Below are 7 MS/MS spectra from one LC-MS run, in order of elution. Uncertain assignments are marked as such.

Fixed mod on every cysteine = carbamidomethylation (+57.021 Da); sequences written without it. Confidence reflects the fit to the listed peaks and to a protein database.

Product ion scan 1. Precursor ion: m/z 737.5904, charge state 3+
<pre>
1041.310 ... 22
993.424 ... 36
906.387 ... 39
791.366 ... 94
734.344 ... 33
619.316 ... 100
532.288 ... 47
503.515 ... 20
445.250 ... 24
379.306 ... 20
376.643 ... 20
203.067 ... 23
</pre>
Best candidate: M[Oxidation]S[Phospho]TSHSDESCSDGDSSGGGVR
How sure: 0.25
Alternatives: M[Oxidation]STSHS[Phospho]DESCSDGDSSGGGVR (confidence 0.20); M[Oxidation]STS[Phospho]HSDESCSDGDSSGGGVR (confidence 0.20); M[Oxidation]ST[Phospho]SHSDESCSDGDSSGGGVR (confidence 0.10)
Neutral mass: 2209.749 Da
Ion assignments (first sequence):
203.067	SD internal
445.250	y5
532.288	y6
619.316	y7
734.344	y8
791.366	y9
906.387	y10
993.424	y11

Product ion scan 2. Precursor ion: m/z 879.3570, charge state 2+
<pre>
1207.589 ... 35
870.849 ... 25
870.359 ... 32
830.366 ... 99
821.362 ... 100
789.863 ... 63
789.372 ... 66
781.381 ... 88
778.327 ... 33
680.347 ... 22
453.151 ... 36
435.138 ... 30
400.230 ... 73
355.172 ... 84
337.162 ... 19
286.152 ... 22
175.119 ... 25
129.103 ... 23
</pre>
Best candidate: ERS[Phospho]PPSM[Oxidation]VPNS[Phospho]PQR
How sure: 0.90
Calculated monoisotopic mass: 1756.7005 Da
Mass error: -0.6 ppm
Organism: Caenorhabditis elegans
Neutral mass: 1756.699 Da
Order not shown by the fragments: E1-R2, P4-V8, P9-S11, P12-Q13
Ion assignments:
175.119	y1
286.152	b2
355.172	b3-H3PO4
400.230	y3
435.138	b3-H2O
453.151	b3
680.347	y6-H3PO4
778.327	y6
830.366	prec-H3PO4++
870.359	prec-H2O++
870.849	prec-NH3++
1207.589	y11-H3PO4

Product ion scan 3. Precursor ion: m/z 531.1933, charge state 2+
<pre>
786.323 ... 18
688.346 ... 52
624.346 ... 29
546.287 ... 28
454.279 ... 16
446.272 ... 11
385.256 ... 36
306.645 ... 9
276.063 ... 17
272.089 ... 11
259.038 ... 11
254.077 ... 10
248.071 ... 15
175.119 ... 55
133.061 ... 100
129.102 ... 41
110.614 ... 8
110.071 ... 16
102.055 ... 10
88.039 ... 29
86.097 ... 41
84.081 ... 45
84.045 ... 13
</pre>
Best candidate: DCSM[Oxidation]S[Phospho]PIR
How sure: 0.95
Calculated monoisotopic mass: 1060.3719 Da
Mass error: +0.2 ppm
Organism: Caenorhabditis elegans
Neutral mass: 1060.372 Da
Order not shown by the fragments: D1-C2, S3-S5, P6-I7
Ion assignments:
86.097	imm L/I
88.039	a1
175.119	y1
248.071	a2
276.063	b2
385.256	y3
454.279	y4-H3PO4
688.346	y6-H3PO4
786.323	y6

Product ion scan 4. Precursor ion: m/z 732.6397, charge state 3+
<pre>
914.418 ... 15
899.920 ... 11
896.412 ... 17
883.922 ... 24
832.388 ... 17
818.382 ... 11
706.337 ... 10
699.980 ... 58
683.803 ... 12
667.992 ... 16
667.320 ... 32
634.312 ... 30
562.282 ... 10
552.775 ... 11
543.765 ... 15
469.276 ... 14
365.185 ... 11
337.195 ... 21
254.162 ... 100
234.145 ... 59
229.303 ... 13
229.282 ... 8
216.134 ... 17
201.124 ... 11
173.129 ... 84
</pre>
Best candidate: RPT[Phospho]VDTEDQRSEVS[Phospho]AMSK
How sure: 0.35
Alternatives: RPT[Phospho]VDTEDQRS[Phospho]EVSAMSK (confidence 0.25); RPTVDT[Phospho]EDQRSEVS[Phospho]AMSK (confidence 0.10); RPTVDT[Phospho]EDQRS[Phospho]EVSAMSK (confidence 0.10)
Neutral mass: 2194.897 Da
Ion assignments (first sequence):
216.134	y2-H2O
234.145	y2
254.162	b2
337.195	b3-H3PO4
365.185	y3
552.775	y10-H3PO4++
634.312	b11-H3PO4++
699.980	prec-H3PO4+++
832.388	y15-H3PO4++
896.412	b8-H3PO4

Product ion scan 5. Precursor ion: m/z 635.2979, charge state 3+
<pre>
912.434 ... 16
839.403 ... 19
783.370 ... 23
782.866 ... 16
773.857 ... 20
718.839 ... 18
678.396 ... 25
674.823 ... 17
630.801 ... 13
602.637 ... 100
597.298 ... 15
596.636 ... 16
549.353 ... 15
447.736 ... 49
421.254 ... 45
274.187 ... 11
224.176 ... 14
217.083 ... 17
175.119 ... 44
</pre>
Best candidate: KLESAQS[Phospho]ADSEEKFVR
How sure: 0.65
Alternatives: KLES[Phospho]AQSADSEEKFVR (confidence 0.25)
Organism: Caenorhabditis elegans
Neutral mass: 1902.872 Da
Ion assignments (first sequence):
175.119	y1
217.083	ES internal
224.176	b2-H2O
274.187	y2
421.254	y3
447.736	y7++
549.353	y4
602.637	prec-H3PO4+++
674.823	y12-H3PO4++
678.396	y5
782.866	y14-H3PO4++
783.370	y14-H3PO4++ iso1
839.403	y15-H3PO4++
912.434	b9-H3PO4

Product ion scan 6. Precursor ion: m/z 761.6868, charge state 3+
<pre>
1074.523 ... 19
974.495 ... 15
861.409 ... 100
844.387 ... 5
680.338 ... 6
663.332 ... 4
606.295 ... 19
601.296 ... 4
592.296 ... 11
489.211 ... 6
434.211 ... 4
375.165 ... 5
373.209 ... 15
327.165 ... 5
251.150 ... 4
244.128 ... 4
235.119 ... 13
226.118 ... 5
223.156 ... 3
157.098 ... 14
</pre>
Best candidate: GVSTPHTPS[Phospho]EVHIPYNNPEK
How sure: 0.55
Alternatives: GVSTPHT[Phospho]PSEVHIPYNNPEK (confidence 0.20); GVST[Phospho]PHTPSEVHIPYNNPEK (confidence 0.10); GVS[Phospho]TPHTPSEVHIPYNNPEK (confidence 0.05)
Organism: Caenorhabditis elegans
Neutral mass: 2282.039 Da
Ion assignments (first sequence):
157.098	b2
223.156	HI-CO internal
226.118	b3-H2O
235.119	PH internal
244.128	b3
251.150	HI internal
327.165	b4-H2O
373.209	y3
375.165	PYN internal
489.211	PYNN internal
601.296	y5
606.295	b12-H3PO4++
680.338	b7
844.387	y7-NH3
861.409	y7
974.495	y8
1074.523	b11-H3PO4

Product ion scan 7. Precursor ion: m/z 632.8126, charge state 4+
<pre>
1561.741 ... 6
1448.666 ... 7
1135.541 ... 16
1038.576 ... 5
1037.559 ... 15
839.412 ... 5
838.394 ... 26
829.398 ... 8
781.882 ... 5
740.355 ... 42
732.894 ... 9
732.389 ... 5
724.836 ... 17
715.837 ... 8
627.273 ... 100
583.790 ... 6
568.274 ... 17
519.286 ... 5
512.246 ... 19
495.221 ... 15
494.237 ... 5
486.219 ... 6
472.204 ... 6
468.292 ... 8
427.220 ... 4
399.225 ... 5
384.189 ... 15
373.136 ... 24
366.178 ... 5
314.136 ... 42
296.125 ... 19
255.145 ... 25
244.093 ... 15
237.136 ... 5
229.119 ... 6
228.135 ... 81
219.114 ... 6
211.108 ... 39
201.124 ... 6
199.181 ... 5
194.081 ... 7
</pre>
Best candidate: VQPSEKKS[Phospho]PTTVPTDLLDQEVH
How sure: 0.60
Alternatives: VQPSEKKSPTT[Phospho]VPTDLLDQEVH (confidence 0.15); VQPSEKKSPT[Phospho]TVPTDLLDQEVH (confidence 0.10); VQPS[Phospho]EKKSPTTVPTDLLDQEVH (confidence 0.05)
Organism: Caenorhabditis elegans
Neutral mass: 2527.221 Da
Ion assignments (first sequence):
201.124	TV internal
211.108	b2-NH3
228.135	b2
229.119	DL internal
237.136	y2-H2O
244.093	DQ internal
255.145	y2
314.136	y5++
366.178	y3-H2O
373.136	DQE internal
384.189	y3
399.225	b7++
427.220	y7++
472.204	DQEV internal
486.219	LDQE internal
494.237	y4-H2O
495.221	y4-NH3
512.246	y4
583.790	y10++
627.273	y5
740.355	y6
829.398	b15-H2O++
838.394	b15++

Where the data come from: Sample organism: Caenorhabditis elegans. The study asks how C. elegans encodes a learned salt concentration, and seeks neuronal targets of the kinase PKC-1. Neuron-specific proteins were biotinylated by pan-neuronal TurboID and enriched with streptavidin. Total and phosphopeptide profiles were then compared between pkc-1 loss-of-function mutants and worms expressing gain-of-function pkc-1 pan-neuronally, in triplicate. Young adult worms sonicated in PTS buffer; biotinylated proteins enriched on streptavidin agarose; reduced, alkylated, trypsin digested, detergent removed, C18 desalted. Sample conditions: material: whole animals, neuronal proteins labelled by TurboID; genotype: pan-neuronal pkc-1(A160E) gain of function; pan-neuronal TurboID; time: young adult; extract: streptavidin-enriched proteins, phosphopeptides. Proteins were digested with trypsin. Spectra were acquired by HCD fragmentation; the instrument was Q Exactive HF.